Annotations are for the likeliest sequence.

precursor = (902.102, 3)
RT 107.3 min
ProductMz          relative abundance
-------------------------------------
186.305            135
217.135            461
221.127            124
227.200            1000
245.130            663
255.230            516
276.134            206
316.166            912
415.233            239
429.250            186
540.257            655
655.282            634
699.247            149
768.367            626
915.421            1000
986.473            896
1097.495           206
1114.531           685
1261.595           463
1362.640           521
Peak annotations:
540.26: y4+
655.28: y5+
768.37: y6+
986.47: y8+
1114.53: y9+
1261.60: y10+
1362.64: y11+
245.13: b2+
316.17: b3+
429.25: b4+
1097.50: y9-NH3+
217.14: a2+
276.13: FQ internal
415.23: MAIV internal
Rank 1: IMAIVDPNNSGMVTFQAFIDFMSR [90%]
Modifications: none
Matched intensity: 72%
Cleavages seen: 10 of 23
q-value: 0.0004
Observed mass: 2703.284 Da

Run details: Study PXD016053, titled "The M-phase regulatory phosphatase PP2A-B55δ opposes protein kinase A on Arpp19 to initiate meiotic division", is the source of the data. Sample source (organism): Xenopus laevis. The study asks which phosphatase dephosphorylates Arpp19 at serine 109 to release Xenopus oocytes from prophase arrest in response to progesterone, and identifies PP2A-B55δ. Proteomic analysis by LC-MS/MS was used in support of this work. Proteolysis was carried out with trypsin. What were the spectra measured on? Q Exactive Plus.